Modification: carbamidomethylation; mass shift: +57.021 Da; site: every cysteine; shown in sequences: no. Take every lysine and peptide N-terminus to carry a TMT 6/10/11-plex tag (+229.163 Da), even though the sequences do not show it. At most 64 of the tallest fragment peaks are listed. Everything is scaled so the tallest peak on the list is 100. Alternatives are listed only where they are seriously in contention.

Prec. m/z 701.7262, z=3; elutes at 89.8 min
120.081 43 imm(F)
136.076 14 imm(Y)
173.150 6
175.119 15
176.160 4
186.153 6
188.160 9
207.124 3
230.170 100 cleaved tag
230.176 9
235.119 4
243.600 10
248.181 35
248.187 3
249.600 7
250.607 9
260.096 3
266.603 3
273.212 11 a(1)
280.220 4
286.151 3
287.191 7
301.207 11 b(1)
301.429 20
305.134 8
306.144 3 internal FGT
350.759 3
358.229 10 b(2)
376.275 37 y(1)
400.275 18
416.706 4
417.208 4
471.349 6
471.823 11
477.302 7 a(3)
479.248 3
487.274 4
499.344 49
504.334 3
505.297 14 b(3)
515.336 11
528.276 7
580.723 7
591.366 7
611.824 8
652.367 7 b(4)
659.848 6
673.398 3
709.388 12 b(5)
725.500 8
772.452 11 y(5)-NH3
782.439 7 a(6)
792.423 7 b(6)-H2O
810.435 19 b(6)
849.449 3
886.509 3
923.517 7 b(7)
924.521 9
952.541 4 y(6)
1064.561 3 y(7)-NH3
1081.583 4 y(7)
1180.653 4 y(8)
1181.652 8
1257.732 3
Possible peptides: {"AGFFGTIVEYGAERK": 0.99}
Modifications: only the fixed ones
Mass error: +0.1 ppm
Share of listed intensity explained: 48%
Taxon: Mus musculus
Observed mass: 2102.157 Da

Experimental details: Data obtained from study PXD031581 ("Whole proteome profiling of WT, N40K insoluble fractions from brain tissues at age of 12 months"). Derived from Mus musculus. Conditions of this sample: run type: fraction series; material: hippocampus; time: 12 months of age; extract: RIPA-insoluble fraction (8 M urea, 2% SDS); tmt mix: wild type and N40K transgenic; fraction: 30. Enzymatic digestion was performed using trypsin. Fragment spectra were generated by HCD and measured on Q Exactive HF.